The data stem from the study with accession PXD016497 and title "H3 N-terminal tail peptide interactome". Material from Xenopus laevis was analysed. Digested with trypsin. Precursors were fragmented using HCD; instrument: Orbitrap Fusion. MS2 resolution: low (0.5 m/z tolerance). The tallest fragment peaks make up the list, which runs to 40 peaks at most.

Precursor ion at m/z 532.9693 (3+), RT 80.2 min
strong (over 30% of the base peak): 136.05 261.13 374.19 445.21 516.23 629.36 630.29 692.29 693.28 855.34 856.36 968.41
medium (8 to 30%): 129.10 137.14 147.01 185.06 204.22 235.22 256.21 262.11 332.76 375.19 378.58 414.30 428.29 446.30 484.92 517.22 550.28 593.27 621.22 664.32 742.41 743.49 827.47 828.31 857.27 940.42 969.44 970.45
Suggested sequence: MRYVAAYLLAALGGK (confidence 99%)
Theoretical neutral mass: 1595.8858 Da; Error: +0.2 ppm; Intensity explained: 85%; From protein: Large ribosomal subunit protein P2 (rplp2l.S, A4FVF5); Taxon: Xenopus laevis; Precursor neutral mass: 1595.886 Da; Order taken from the database: M1-V4
Peak annotations: 129.10 (y(1)-H2O), 136.05 (imm Y), 147.01 (y(1)), 204.22 (y(2)), 261.13 (y(3)), 374.19 (y(4)), 375.19 (y(4) iso1), 428.29 (b(7)++), 445.21 (y(5)), 446.30 (y(5) iso1), 484.92 (b(8)++), 516.23 (y(6)), 517.22 (y(6) iso1), 550.28 (b(4)), 593.27 (a(5)), 621.22 (b(5)), 629.36 (y(7)), 630.29 (y(7) iso1), 664.32 (a(6)), 692.29 (b(6)), 693.28 (b(6) iso1), 742.41 (y(8)), 743.49 (y(8) iso1), 855.34 (b(7)), 856.36 (b(7) iso1), 968.41 (b(8)), 969.44 (b(8) iso1)